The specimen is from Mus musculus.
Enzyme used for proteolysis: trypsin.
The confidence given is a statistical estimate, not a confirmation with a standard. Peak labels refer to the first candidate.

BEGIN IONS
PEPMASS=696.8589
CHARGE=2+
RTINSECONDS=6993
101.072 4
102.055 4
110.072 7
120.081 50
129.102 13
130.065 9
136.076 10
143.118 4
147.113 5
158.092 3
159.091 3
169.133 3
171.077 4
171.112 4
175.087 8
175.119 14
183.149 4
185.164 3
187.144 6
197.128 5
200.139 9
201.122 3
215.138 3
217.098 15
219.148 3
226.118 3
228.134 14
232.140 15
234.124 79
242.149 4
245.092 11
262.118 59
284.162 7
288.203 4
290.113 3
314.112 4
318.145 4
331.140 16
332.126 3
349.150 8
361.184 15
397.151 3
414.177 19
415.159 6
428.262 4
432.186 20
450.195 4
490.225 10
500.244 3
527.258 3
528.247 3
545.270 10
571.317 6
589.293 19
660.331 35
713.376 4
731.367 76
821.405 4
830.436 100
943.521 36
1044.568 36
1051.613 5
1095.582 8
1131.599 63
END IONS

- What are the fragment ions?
  y8+ 830.436
a2+ 234.124
y7+ 731.367
y11+ 1131.599
b2+ 262.118
Imm-F 120.081
y10+ 1044.568
y9+ 943.521
y6+ 660.331
b4-H2O+ 432.186
y5+ 589.293
b3-H2O+ 331.140
y2+ 232.140
y3+ 361.184
y1+ 175.119
b2-NH3+ 245.092
y4+ 490.225
b5-H2O+ 545.270
b3+ 349.150
int. TI-CO 187.144
int. TI-H2O 197.128
int. VAA 242.149
Imm-E 102.055
int. VA-CO 143.118
b4+ 450.195
int. VA 171.112
int. TI 215.138
y1-NH3+ 158.092
b3-NH3+ 332.126

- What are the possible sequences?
  NFSTIVAAVEEGR
Chance of being right: 99%

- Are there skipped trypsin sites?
  Zero missed sites.

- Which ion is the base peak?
  m/z 830.436 = y8+; the last 8 residues (VAAVEEGR), charge 1+.

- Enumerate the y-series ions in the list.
  y1, y2, y3, y4, y5, y6, y7, y8, y9, y10 and y11.